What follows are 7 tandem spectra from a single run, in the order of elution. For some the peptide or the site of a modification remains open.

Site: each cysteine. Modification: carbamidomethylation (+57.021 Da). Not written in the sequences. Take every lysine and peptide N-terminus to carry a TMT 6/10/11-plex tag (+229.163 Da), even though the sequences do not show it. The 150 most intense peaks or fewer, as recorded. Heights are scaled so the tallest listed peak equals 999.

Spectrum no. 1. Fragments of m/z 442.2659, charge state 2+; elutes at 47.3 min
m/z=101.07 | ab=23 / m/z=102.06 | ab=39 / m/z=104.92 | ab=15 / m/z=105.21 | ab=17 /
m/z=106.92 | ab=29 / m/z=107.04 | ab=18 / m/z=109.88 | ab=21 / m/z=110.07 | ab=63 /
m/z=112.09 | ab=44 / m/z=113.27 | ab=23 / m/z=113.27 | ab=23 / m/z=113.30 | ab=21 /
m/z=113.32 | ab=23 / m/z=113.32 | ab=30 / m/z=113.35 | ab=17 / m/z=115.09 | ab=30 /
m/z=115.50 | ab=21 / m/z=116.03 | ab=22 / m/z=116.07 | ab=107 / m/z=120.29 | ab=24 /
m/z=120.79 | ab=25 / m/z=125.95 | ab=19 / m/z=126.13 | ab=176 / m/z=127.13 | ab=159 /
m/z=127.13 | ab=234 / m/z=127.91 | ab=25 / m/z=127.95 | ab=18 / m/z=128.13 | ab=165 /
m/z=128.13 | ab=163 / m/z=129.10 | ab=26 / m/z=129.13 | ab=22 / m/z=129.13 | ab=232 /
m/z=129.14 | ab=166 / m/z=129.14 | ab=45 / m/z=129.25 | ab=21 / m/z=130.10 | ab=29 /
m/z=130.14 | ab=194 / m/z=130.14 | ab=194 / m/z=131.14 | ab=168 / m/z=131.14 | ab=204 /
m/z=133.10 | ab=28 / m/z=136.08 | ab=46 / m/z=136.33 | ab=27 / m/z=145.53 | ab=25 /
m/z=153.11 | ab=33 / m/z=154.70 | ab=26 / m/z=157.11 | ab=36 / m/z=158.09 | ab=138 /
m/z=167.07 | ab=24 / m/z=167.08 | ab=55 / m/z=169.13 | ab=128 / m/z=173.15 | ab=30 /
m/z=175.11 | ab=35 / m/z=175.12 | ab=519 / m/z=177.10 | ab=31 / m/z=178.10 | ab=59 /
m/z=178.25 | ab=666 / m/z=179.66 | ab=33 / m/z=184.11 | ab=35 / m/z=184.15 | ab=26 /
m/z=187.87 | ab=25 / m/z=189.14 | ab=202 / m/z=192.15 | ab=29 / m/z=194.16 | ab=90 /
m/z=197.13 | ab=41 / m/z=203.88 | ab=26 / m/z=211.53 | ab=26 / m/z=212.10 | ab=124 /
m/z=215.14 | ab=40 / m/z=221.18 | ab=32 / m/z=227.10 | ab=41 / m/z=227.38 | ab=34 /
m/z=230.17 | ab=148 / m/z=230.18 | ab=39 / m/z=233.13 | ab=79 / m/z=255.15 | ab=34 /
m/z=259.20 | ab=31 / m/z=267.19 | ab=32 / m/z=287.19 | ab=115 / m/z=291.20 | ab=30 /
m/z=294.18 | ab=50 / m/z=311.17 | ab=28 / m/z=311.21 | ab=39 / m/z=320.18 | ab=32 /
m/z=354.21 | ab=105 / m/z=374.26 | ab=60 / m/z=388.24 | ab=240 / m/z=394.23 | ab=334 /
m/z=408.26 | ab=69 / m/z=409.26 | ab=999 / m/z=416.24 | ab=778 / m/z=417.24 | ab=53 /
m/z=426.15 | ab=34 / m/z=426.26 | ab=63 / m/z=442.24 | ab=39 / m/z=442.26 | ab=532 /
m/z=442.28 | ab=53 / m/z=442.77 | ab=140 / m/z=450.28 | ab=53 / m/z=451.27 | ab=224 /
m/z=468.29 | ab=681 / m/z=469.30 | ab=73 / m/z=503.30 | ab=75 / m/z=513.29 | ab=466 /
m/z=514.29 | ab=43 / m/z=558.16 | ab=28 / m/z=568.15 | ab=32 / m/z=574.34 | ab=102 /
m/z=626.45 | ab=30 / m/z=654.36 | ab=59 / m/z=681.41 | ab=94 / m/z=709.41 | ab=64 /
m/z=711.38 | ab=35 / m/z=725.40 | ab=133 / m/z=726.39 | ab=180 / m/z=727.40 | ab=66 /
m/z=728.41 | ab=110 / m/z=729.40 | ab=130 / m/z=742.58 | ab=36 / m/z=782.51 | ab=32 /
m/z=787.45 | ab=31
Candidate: not identified
Precursor neutral mass: 882.517 Da

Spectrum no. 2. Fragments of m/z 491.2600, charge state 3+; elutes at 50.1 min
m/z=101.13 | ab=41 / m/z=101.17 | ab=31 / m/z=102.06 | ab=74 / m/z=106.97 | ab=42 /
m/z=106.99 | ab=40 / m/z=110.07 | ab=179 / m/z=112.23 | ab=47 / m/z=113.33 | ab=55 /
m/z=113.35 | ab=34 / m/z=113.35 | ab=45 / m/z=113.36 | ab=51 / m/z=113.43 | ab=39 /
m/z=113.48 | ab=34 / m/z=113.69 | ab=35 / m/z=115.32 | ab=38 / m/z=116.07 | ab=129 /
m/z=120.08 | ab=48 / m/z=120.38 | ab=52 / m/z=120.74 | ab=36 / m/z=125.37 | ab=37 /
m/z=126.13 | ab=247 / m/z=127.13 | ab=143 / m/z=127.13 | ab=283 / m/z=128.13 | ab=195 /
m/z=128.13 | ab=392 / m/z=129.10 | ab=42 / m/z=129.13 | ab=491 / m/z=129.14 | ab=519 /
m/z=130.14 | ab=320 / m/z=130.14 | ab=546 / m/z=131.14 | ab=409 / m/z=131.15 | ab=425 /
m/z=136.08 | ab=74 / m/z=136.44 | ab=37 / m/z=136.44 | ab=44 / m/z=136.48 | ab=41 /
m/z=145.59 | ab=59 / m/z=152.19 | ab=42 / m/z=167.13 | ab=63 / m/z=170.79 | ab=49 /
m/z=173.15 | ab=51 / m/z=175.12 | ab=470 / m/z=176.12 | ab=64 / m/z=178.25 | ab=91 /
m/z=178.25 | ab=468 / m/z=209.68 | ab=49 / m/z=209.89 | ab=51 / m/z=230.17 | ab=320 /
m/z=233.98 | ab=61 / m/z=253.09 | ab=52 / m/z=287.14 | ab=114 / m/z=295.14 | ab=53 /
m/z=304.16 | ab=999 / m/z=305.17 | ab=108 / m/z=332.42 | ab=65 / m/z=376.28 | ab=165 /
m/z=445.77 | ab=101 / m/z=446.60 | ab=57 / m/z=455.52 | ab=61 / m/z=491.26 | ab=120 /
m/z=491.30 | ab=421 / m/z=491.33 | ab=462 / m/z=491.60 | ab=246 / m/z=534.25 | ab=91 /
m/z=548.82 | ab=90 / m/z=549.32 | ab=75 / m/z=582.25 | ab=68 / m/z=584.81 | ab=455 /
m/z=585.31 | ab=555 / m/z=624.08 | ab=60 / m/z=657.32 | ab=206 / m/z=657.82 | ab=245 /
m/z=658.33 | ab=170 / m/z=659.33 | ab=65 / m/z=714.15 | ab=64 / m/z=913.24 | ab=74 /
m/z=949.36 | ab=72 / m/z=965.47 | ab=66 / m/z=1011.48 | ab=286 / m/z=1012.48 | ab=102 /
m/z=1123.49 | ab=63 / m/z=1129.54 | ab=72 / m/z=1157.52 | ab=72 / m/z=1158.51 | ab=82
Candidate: unknown
Precursor neutral mass: 1470.758 Da

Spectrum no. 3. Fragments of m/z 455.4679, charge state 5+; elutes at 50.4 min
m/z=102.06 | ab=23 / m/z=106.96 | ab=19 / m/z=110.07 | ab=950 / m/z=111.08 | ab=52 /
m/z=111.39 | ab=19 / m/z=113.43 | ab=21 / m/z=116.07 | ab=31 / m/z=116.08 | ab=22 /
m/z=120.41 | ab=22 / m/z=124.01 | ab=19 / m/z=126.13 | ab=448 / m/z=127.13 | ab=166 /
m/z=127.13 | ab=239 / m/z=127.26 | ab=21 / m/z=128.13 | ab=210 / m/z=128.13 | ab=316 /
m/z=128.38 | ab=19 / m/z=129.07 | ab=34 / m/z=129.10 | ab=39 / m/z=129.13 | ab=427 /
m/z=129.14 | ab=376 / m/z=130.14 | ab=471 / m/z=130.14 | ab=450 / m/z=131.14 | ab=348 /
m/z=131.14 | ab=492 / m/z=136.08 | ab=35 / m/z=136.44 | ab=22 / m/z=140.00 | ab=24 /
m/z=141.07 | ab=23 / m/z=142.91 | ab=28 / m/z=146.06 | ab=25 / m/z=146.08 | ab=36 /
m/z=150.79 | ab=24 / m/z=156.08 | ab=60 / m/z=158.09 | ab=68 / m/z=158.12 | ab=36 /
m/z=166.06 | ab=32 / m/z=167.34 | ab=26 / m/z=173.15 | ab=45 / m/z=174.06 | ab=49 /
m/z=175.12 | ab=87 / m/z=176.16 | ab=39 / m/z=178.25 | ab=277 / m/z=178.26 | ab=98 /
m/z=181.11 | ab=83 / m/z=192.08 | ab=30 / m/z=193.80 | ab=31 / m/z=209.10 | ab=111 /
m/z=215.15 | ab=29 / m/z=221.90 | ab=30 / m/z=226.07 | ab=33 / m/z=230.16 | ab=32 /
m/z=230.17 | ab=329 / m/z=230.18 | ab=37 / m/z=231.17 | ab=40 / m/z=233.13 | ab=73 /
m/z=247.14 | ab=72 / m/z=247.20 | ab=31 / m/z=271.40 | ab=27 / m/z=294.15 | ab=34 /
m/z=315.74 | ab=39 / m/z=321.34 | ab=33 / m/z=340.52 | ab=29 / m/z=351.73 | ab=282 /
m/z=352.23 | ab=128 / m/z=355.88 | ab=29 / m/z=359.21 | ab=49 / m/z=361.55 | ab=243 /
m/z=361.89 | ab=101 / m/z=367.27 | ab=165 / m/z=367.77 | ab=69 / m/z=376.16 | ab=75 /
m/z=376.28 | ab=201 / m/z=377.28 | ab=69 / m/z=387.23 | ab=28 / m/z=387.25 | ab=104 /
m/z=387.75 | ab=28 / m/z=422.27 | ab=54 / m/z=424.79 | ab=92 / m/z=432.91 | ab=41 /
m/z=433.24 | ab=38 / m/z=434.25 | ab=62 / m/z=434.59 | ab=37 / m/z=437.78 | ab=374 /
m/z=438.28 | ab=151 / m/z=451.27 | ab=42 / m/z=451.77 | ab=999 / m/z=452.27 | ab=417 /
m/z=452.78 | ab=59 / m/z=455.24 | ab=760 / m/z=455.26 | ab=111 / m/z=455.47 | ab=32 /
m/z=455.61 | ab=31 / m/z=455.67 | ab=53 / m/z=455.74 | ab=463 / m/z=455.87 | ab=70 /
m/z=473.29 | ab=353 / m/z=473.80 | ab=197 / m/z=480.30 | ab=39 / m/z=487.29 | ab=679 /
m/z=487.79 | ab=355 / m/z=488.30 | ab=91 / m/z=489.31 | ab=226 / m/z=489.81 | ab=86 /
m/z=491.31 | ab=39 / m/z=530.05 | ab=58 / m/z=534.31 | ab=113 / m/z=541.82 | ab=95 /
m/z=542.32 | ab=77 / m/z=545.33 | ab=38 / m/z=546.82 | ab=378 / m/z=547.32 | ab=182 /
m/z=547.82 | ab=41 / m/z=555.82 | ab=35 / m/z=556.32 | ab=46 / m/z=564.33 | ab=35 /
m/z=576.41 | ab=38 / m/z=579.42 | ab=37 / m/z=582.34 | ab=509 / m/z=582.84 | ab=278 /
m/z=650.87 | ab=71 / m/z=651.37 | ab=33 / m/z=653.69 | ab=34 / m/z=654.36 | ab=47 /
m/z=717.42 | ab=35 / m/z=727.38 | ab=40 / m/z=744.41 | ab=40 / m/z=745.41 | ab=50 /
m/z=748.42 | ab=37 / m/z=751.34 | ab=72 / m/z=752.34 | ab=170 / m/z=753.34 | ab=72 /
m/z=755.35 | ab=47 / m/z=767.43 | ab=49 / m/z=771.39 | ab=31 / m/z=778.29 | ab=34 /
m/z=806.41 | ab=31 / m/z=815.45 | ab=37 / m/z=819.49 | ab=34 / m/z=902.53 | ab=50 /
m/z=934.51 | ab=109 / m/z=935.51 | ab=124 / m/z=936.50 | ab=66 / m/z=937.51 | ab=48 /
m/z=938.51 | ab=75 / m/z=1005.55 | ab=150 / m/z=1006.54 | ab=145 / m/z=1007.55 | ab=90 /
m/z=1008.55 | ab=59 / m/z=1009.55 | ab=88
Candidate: KDAEAHADEDKK, strong, 90%
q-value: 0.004
Protein: Chaperone protein DnaK (dnaK, B8FUN4)
Precursor neutral mass: 2272.303 Da
Order not shown by the fragments: K1-D2
Peak annotations:
  102.06 immonium E
  110.07 immonium H
  111.08 immonium H+i
  126.13 tag reporter
  127.13 tag reporter
  127.13 tag reporter
  128.13 tag reporter
  128.13 tag reporter
  129.13 tag reporter
  129.14 tag reporter
  130.14 tag reporter
  130.14 tag reporter
  131.14 tag reporter
  131.14 tag reporter
  181.11 internal-AH-CO
  209.10 internal-AH
  230.17 intact tag
  231.17 intact tag+i
  351.73 b2²⁺
  352.23 b2²⁺+i
  367.27 y2²⁺
  367.77 y2²⁺+i
  376.28 y1
  377.28 y1+i
  387.25 b3²⁺
  387.75 b3²⁺+i
  424.79 y3²⁺
  432.91 b8³⁺
  433.24 b8³⁺+i
  434.25 y7³⁺
  451.77 b4²⁺
  452.27 b4²⁺+i
  452.78 b4²⁺+2i
  455.47 p⁵⁺
  455.67 p⁵⁺+i
  455.87 p⁵⁺+2i
  473.29 internal-DK
  480.30 y4-H2O²⁺
  487.29 b5²⁺
  487.79 b5²⁺+i
  488.30 b5²⁺+2i
  489.31 y4²⁺
  489.81 y4²⁺+i
  546.82 y5²⁺
  547.32 y5²⁺+i
  547.82 y5²⁺+2i
  555.82 b6²⁺
  556.32 b6²⁺+i
  582.34 y6²⁺
  582.84 y6²⁺+i
  650.87 y7²⁺
  651.37 y7²⁺+i
  902.53 b4

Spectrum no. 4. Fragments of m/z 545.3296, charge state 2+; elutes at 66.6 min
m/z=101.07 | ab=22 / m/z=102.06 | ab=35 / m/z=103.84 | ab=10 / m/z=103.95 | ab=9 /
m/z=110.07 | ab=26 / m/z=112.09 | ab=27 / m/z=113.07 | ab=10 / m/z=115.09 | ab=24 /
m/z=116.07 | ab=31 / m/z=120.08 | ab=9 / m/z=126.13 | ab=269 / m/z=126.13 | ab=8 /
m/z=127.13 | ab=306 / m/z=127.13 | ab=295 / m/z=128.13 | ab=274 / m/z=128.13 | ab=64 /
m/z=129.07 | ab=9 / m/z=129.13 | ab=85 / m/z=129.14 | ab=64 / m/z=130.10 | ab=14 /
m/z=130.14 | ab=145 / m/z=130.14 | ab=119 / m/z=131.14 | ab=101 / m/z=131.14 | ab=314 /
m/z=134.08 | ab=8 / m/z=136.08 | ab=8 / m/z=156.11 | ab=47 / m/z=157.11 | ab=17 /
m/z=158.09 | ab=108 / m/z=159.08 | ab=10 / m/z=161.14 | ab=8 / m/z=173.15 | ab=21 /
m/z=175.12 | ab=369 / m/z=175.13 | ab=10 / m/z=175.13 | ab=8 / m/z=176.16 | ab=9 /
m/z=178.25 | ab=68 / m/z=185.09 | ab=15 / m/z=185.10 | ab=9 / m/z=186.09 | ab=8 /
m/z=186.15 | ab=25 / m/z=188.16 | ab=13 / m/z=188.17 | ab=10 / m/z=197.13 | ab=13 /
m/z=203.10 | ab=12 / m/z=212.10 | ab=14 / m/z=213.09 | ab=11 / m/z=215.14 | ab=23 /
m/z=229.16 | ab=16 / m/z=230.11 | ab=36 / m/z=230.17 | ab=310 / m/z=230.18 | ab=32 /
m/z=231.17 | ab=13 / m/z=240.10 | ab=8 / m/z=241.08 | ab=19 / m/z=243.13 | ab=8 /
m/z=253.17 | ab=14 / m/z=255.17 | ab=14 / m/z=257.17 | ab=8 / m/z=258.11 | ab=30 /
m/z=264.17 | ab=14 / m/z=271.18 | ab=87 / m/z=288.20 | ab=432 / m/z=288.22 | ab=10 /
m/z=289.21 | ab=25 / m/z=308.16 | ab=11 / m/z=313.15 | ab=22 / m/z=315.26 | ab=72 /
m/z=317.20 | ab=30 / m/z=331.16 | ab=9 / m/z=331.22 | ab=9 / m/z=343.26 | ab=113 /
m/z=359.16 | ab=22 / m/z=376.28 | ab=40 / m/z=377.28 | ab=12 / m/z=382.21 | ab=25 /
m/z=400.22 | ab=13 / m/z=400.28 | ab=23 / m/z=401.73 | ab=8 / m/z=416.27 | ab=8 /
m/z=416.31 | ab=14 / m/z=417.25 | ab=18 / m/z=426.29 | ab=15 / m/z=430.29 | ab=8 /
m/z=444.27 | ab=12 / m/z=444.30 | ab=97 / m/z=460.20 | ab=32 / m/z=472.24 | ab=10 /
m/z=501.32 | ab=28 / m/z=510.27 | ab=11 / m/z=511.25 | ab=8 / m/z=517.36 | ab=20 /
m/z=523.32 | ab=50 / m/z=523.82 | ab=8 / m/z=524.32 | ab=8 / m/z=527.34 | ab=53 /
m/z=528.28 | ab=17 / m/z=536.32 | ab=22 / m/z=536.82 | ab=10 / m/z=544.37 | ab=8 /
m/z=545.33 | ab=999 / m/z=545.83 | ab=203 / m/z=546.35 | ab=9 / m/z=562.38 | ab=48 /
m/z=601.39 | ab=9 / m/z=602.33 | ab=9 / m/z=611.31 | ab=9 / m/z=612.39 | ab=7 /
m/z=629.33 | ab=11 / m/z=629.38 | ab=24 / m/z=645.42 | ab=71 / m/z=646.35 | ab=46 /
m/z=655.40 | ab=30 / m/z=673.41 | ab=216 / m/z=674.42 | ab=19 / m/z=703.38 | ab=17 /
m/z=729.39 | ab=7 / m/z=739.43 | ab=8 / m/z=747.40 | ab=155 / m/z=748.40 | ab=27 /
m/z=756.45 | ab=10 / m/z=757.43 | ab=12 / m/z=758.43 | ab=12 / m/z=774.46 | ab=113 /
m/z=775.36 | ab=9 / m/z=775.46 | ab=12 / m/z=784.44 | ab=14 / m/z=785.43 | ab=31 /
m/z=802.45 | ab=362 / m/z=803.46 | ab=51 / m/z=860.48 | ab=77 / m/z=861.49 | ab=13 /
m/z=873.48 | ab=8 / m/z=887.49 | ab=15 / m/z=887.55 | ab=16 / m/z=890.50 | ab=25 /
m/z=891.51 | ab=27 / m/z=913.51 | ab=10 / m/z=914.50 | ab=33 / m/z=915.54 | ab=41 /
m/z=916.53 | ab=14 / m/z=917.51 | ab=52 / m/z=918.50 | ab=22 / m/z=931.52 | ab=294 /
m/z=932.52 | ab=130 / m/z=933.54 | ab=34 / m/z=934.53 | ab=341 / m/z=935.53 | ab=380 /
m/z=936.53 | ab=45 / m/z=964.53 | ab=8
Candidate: LTTQELR, weak, 50%
Precursor neutral mass: 1088.645 Da
Peak annotations:
  101.07 immonium Q
  102.06 immonium E
  112.09 immonium R-NH3
  126.13 tag reporter
  126.13 tag reporter
  127.13 tag reporter
  127.13 tag reporter
  128.13 tag reporter
  128.13 tag reporter
  129.13 tag reporter
  129.14 tag reporter
  130.14 tag reporter
  130.14 tag reporter
  131.14 tag reporter
  131.14 tag reporter
  157.11 y1-H2O
  158.09 y1-NH3
  175.12 y1
  185.09 internal-TT-H2O
  203.10 internal-TT
  212.10 internal-TQ-H2O
  215.14 internal-EL-CO
  230.11 internal-TQ
  230.17 intact tag
  231.17 intact tag+i
  240.10 internal-QE-H2O
  243.13 internal-EL
  258.11 internal-QE
  271.18 y2-NH3
  288.20 y2
  289.21 y2+i
  313.15 internal-TTQ-H2O
  315.26 a1
  331.16 internal-TTQ
  343.26 b1
  359.16 internal-TQE
  400.22 y3-NH3
  416.31 a2
  417.25 y3
  426.29 b2-H2O
  444.30 b2
  460.20 internal-TTQE
  472.24 internal-TQEL
  517.36 a3
  527.34 b3-H2O
  528.28 y4-NH3
  536.32 p-H2O²⁺
  536.82 p-H2O²⁺+i
  545.33 p²⁺
  545.83 p²⁺+i
  629.33 y5-NH3
  645.42 a4
  646.35 y5
  655.40 b4-H2O
  673.41 b4
  674.42 b4+i
  729.39 y6-H2O
  747.40 y6
  748.40 y6+i
  774.46 a5
  775.46 a5+i
  784.44 b5-H2O
  785.43 b5-NH3
  802.45 b5
  803.46 b5+i
  887.55 a6
  915.54 b6

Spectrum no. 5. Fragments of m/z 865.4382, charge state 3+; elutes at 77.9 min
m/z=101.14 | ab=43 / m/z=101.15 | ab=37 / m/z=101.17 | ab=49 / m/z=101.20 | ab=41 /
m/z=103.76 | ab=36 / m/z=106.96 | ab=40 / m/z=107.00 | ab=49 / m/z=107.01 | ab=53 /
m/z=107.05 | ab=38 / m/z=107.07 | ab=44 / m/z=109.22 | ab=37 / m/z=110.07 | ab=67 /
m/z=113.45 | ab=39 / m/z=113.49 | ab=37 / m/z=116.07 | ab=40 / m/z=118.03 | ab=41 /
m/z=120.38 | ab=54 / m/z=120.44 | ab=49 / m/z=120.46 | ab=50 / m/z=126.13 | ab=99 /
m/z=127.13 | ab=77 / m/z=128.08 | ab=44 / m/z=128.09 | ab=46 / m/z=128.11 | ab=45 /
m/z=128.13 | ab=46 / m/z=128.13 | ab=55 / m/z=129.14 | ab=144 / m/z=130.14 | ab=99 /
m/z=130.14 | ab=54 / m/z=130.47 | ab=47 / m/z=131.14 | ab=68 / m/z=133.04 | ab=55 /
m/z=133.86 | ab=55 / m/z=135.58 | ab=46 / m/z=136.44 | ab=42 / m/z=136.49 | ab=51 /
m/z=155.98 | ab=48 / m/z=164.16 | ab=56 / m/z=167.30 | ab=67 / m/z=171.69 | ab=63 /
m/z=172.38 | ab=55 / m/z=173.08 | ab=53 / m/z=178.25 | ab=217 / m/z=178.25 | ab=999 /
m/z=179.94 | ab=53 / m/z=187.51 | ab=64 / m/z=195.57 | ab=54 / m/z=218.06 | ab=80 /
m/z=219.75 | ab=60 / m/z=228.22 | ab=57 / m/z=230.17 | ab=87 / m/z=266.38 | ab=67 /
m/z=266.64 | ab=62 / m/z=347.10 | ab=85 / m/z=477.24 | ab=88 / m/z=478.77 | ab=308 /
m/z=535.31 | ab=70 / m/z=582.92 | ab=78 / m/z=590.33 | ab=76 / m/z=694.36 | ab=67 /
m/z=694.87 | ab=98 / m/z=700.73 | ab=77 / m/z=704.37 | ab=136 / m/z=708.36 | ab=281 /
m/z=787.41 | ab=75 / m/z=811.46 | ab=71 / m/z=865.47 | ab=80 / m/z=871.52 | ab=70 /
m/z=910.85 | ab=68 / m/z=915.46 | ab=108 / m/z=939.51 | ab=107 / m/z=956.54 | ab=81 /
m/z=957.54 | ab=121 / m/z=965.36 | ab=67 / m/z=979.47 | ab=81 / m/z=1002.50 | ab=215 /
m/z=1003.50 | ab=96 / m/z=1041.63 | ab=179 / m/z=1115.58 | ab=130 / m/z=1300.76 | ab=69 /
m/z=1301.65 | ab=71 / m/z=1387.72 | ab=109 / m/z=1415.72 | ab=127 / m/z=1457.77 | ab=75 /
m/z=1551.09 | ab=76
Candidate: RELEAAGLCGEISQM(ox)NLSTNR, strong, 90%
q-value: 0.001
Protein: dTDP-4-dehydrorhamnose 3,5-epimerase (Dhaf_4171, B8FTT7)
Precursor neutral mass: 2593.293 Da
Order not shown by the fragments: R1-G7, C9-E11, I12-S13, Q14-M15, S18-R21
Peak annotations:
  126.13 tag reporter
  127.13 tag reporter
  128.13 tag reporter
  128.13 tag reporter
  129.14 tag reporter
  130.14 tag reporter
  130.14 tag reporter
  131.14 tag reporter
  133.04 immonium C(cam)
  230.17 intact tag
  347.10 internal-CGE
  477.24 y4
  478.77 b7²⁺
  535.31 b8²⁺
  590.33 y5
  704.37 y6
  708.36 b11²⁺
  787.41 y7-CH4SO
  811.46 b5-NH3
  915.46 y8-CH4SO
  939.51 b7-NH3
  956.54 b7
  979.47 y8
  1002.50 y9-CH4SO
  1003.50 y9-CH4SO+i
  1115.58 y10-CH4SO
  1301.65 y12-CH4SO
  1387.72 a11
  1415.72 b11

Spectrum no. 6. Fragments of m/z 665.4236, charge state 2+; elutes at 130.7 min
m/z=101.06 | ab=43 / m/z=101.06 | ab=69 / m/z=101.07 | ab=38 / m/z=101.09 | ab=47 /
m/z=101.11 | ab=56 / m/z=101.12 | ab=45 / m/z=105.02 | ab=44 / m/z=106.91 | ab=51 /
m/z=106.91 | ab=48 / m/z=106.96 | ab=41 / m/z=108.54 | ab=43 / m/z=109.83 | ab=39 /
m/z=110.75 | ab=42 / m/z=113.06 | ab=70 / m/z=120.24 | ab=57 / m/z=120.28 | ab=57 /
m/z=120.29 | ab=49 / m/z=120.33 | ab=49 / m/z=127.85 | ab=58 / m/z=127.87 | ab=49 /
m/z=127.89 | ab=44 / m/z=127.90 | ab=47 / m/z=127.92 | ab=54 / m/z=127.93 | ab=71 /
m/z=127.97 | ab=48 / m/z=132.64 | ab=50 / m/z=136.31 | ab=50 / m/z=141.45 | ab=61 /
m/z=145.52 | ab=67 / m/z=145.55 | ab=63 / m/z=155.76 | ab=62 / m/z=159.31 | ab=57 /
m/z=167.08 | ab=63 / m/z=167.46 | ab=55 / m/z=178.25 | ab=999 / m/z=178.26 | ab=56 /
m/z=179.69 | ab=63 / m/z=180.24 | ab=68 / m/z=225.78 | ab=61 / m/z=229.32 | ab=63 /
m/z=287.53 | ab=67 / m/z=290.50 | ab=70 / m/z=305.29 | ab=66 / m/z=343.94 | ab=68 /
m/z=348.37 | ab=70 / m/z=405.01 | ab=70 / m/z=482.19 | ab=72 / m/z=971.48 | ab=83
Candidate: unknown
Precursor neutral mass: 1328.833 Da

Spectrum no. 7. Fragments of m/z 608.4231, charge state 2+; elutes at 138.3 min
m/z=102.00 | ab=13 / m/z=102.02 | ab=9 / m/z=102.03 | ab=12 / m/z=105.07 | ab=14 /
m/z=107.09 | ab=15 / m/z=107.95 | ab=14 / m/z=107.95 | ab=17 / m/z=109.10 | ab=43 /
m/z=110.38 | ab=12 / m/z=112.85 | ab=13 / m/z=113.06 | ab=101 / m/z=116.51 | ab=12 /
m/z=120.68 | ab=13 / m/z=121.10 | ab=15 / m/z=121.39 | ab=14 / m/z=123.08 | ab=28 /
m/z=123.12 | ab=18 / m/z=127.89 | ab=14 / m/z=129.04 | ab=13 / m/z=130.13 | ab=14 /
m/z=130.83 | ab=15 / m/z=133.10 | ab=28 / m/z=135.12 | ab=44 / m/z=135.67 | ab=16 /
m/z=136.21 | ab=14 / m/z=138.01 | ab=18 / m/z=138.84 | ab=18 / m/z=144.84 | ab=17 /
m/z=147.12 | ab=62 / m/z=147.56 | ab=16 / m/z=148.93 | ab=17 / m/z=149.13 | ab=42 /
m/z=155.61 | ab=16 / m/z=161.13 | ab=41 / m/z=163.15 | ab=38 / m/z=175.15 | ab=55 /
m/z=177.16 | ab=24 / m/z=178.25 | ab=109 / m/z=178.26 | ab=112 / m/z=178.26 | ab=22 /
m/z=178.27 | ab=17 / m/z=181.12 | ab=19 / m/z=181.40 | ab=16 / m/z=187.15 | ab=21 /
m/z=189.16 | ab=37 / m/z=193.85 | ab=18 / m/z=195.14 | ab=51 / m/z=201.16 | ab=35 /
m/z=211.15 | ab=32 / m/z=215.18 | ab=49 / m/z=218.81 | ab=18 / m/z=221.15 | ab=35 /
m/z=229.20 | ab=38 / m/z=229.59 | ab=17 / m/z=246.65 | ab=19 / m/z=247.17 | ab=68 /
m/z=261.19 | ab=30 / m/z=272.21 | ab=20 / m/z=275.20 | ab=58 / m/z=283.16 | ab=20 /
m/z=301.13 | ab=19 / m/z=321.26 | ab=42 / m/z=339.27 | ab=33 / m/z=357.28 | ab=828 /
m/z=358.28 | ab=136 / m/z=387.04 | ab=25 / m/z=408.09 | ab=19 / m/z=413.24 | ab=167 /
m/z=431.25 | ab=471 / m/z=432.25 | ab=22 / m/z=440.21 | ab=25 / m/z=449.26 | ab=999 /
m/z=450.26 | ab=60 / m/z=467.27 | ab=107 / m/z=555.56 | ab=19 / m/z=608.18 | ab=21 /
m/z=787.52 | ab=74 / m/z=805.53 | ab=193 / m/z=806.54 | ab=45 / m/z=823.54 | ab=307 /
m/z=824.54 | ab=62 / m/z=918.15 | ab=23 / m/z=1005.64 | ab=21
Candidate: unassigned
Precursor neutral mass: 1214.832 Da

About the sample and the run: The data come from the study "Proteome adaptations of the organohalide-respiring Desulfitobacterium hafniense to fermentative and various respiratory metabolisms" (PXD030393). Species: Desulfitobacterium hafniense DCB-2. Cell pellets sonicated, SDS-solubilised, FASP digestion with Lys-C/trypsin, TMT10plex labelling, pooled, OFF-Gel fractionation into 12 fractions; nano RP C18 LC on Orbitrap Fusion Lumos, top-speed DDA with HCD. The sample: strain: DCB-2; material: cells; extract: OFF-Gel peptide fraction; fraction: 03. The protein sample was treated with trypsin for digestion. MS/MS on Orbitrap Fusion Lumos, fragmentation by HCD.